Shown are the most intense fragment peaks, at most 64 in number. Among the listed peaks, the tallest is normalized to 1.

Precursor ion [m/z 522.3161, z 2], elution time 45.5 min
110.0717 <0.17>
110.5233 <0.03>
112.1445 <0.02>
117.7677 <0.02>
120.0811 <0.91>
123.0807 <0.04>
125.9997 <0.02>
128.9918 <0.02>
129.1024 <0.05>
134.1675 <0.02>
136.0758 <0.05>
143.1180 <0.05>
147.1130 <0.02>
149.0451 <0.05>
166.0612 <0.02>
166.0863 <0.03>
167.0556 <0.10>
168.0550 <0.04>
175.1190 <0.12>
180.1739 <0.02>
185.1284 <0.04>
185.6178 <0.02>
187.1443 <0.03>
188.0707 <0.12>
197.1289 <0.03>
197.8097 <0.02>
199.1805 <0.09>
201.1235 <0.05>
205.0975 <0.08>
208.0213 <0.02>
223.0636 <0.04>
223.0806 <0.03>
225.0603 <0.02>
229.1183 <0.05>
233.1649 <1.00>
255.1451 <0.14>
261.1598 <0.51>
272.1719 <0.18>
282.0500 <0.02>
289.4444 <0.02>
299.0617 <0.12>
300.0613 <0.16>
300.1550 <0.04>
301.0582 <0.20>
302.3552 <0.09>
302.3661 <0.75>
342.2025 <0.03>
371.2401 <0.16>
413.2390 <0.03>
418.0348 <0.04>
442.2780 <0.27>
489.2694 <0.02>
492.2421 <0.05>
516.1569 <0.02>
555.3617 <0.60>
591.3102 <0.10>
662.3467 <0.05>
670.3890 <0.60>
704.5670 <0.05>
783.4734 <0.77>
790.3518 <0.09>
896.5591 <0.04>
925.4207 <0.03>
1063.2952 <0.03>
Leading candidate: FLLDLAVPR
Estimated confidence: confident, 99%
Molecular formula: C50H82N12O12 | Monoisotopic mass: 1042.6175 Da | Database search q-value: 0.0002 | Source protein: Glutamyl-tRNA reductase (hemA, Q5ZT30) | Position in protein: 271-279 | Neutral mass: 1042.618 Da | Order not fixed by the main ion series: none
Peaks accounted for: 233.1649: a_2, 120.0811: imm F, 783.4734: y_7, 555.3617: y_5, 670.3890: y_6, 261.1598: b_2, 442.2780: y_4, 272.1719: y_2, 371.2401: y_3, 255.1451: y_2-NH3, 175.1190: y_1, 201.1235: LD-CO internal, 229.1183: LD internal, 185.1284: LA internal, 300.1550: DLA internal, 896.5591: y_8, 413.2390: LDLA internal, 197.1289: VP internal, 342.2025: LLD internal, 489.2694: b_4

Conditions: Sample: Legionella pneumophila. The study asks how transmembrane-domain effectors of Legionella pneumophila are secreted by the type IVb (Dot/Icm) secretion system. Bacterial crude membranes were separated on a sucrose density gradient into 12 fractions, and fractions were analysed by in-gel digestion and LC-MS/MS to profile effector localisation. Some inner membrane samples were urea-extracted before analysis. Proteolytic enzyme: trypsin. Acquisition: HCD on Q Exactive.